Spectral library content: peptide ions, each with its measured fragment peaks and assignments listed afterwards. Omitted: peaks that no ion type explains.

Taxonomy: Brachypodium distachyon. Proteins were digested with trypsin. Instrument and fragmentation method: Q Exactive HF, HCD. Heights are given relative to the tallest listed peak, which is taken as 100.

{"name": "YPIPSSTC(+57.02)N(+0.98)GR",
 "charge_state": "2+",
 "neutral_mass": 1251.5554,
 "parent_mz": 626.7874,
 "Mz": [992.446, 879.362, 782.306, 440.185, 374.208, 261.123, 233.127, 232.140, 175.119, 158.092, 136.076],
 "rel": [12, 100, 10, 28, 10, 67, 34, 57, 31, 9, 55],
 "ann": ["y9", "y8", "y7", "y8^2+", "b3", "b2", "a2", "y2", "y1", "y1-17", "imm(Y)"]}
Chance of being right: 0.98

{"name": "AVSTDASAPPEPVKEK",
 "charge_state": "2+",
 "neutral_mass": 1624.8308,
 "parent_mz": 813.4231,
 "Mz": [1455.719, 1368.711, 1267.647, 1152.628, 1081.588, 994.555, 923.520, 905.513, 826.468, 728.374, 648.369, 614.278, 600.372, 527.249, 520.277, 474.219, 462.266, 456.210, 404.251, 375.151, 341.182, 324.155, 304.113, 288.121, 286.103, 276.155, 258.146, 240.133, 189.087, 171.113, 171.076, 147.113, 143.118, 129.102],
 "rel": [6, 4, 10, 12, 18, 15, 100, 5, 10, 3, 7, 5, 22, 3, 5, 6, 4, 4, 6, 8, 5, 6, 11, 3, 7, 4, 11, 5, 3, 18, 5, 4, 21, 10],
 "ann": ["y14", "y13", "y12", "y11", "y10", "y9", "y8", "y8-18", "y7", "y14^2+", "internal-PPEPVK", "b7-18", "y5", "b6-18", "internal-PPEPV", "b5", "y8^2+", "b5-18", "y3", "internal-STDA", "b4-18", "internal-PPE", "internal-STD", "internal-TDA", "internal-STD-18", "y2", "b3", "b3-18", "internal-ST", "b2", "internal-ST-18", "y1", "a2", "y1-18"]}
Chance of being right: 0.99

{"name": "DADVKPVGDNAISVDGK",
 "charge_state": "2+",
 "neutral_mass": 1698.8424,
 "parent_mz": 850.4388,
 "Mz": [1496.730, 1171.595, 1154.575, 1153.576, 975.476, 803.428, 650.348, 618.347, 586.303, 554.256, 505.261, 418.229, 401.167, 373.172, 369.179, 319.161, 302.098, 228.171, 204.134, 187.109, 187.071, 186.088, 159.077, 147.113, 129.102],
 "rel": [4, 58, 4, 4, 8, 6, 10, 4, 5, 5, 17, 4, 21, 17, 4, 18, 100, 10, 25, 8, 12, 4, 4, 5, 68],
 "ann": ["b15", "y12", "y12-17", "y12-18", "y10", "y8", "y13^2+", "y6", "y12^2+", "internal-PVGDNA", "y5", "y4", "b4", "a4", "internal-PVGD", "y3", "b3", "internal-VK", "y2", "y2-17", "b2", "internal-NA", "a2", "y1", "y1-18"]}
Chance of being right: 0.90